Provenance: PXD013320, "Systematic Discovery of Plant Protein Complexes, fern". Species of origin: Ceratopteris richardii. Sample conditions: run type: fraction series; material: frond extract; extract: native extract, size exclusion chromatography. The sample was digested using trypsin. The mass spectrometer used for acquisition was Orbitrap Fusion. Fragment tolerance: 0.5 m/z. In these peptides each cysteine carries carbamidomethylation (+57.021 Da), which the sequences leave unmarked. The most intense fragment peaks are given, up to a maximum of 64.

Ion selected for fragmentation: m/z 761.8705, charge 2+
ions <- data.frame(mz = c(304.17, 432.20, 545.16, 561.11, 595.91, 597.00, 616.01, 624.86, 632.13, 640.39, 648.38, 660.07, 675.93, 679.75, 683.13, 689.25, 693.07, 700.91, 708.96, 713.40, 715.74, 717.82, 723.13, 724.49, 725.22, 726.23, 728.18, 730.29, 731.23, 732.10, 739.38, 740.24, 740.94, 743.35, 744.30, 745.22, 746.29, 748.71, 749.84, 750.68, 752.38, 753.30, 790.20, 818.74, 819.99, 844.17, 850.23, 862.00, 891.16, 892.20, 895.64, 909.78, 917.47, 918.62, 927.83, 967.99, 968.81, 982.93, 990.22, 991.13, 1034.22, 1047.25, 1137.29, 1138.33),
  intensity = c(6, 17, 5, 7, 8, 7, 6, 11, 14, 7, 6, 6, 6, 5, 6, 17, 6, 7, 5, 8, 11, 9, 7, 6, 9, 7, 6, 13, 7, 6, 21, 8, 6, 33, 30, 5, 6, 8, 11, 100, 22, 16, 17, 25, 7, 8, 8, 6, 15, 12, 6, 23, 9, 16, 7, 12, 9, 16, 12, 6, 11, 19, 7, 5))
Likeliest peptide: ENAAFVQAMEVTGR [very likely]
Modifications: none | Error: +1.2 ppm | Intensity explained: 13% | Bonds covered: 6 of 13 | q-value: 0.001 | From protein: Metal-dependent protein hydrolase (KP509_08G045400, A0A8T2U6E4) | Protein positions: 226-239 | Taxon: Ceratopteris richardii | Measured neutral mass: 1521.726 Da | Stretches of unproven order: E1-N2, Q7-M9, V11-R14
Interpreted peaks: y(4) = 432.20; y(5) = 561.11; b(6) = 632.13; y(12) 2+ = 640.39; y(7)-NH3 = 746.29; y(8) = 891.16; y(9) = 990.22; y(9) isotope = 991.13; y(10) = 1137.29; y(10) isotope = 1138.33